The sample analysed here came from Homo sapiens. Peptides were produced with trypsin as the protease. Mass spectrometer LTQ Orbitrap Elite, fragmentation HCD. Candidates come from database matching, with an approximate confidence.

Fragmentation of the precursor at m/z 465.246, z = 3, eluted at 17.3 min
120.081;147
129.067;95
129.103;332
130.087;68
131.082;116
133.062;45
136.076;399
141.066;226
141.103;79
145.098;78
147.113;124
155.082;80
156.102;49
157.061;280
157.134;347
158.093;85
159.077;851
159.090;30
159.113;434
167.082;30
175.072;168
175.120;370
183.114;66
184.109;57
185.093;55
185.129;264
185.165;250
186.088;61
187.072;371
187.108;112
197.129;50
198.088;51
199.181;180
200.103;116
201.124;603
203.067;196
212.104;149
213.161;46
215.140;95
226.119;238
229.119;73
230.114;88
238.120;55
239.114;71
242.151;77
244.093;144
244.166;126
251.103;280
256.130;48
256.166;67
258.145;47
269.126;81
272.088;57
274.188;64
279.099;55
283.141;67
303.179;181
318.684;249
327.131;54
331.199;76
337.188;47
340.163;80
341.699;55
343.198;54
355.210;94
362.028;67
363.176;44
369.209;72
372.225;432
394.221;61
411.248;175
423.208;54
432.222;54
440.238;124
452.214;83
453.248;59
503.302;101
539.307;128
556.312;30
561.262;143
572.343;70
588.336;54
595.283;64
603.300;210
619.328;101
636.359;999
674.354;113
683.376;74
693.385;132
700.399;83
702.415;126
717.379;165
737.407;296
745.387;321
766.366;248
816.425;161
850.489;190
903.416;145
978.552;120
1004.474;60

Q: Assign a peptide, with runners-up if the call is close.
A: DAGTAGALTPQHVR (99%)

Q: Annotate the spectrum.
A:
y_1 175.120
y_2 274.188
y_3 411.248
y_4 539.307
y_5 636.359
y_5^2 318.684
y_6 737.407
y_6^2 369.209
y_7 850.489
y_9 978.552
b_2 187.072
b_3 244.093
y_1-17 158.093
y_3-17 394.221
y_5-17 619.328
b_4-18 327.131
a_2 159.077
internal-AGA 200.103
internal-AGT-18 212.104
internal-AGT 230.114
internal-GAL 242.151
internal-GALT 343.198
internal-PQH 363.176

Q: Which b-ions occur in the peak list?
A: b2 and b3.

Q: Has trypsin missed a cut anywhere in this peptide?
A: Zero missed sites.

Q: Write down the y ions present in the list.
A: y1, y2, y3, y4, y5, y6, y7 and y9.

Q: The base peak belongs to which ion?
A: The signal at m/z 636.359 is annotated y_5: the last 5 residues (PQHVR), charge 1+.